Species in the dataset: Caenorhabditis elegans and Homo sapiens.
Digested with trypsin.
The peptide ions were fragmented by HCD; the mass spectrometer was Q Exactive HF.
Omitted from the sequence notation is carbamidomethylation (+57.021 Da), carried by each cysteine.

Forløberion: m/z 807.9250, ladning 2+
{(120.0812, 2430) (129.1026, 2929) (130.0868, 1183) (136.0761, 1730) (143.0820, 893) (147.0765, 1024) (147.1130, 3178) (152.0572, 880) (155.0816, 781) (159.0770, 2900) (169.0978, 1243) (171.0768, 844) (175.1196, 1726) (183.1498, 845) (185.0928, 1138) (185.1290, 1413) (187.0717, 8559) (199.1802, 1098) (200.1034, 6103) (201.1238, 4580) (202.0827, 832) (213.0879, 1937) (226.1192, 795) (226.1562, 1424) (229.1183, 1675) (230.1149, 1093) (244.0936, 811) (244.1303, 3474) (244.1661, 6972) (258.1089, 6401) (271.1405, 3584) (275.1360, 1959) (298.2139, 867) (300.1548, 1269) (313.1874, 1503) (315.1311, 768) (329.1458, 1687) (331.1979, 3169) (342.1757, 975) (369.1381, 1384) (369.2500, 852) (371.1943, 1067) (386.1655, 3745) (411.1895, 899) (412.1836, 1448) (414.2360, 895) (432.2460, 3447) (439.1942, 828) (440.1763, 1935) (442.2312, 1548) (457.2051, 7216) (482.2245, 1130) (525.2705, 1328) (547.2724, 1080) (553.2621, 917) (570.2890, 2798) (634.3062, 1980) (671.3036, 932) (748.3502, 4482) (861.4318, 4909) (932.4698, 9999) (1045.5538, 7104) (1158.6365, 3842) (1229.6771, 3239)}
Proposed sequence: DAAQALIAINSDTSPK 99%
Modifications: none
Elemental formula: C68H115N19O26
Precursor mass error: +5.8 ppm
Backbone bonds with an ion: 14 of 15
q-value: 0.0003
Neutral mass: 1613.835 Da
Order not fixed by the main ion series: D1-A2
Fragment matches: 932.47 [y(9)]; 187.07 [b(2)]; 457.21 [b(5)]; 1045.55 [y(10)]; 244.17 [y(2)]; 258.11 [b(3)]; 200.10 [int AQ]; 861.43 [y(8)]; 748.35 [y(7)]; 1158.64 [y(11)]; 386.17 [b(4)]; 271.14 [int AAQ]; 432.25 [y(4)]; 1229.68 [y(12)]; 147.11 [y(1)]; 331.20 [y(3)]; 129.10 [y(1)-H2O]; 159.08 [a(2)]; 570.29 [b(6)]; 634.31 [y(6)]; 440.18 [b(5)-NH3]; 313.19 [y(3)-H2O]; 226.16 [y(2)-H2O]; 185.13 [int AL]; 369.14 [b(4)-NH3]; 130.09 [y(1)-NH3]; 185.09 [int SP]; 230.11 [a(3)]; 547.27 [y(5)]; 342.18 [int AAQA]; 553.26 [b(6)-NH3]; 414.24 [y(4)-H2O]; 143.08 [int AA]; 298.21 [int ALI]; 369.25 [int ALIA]; 202.08 [int NS]; 439.19 [b(5)-H2O]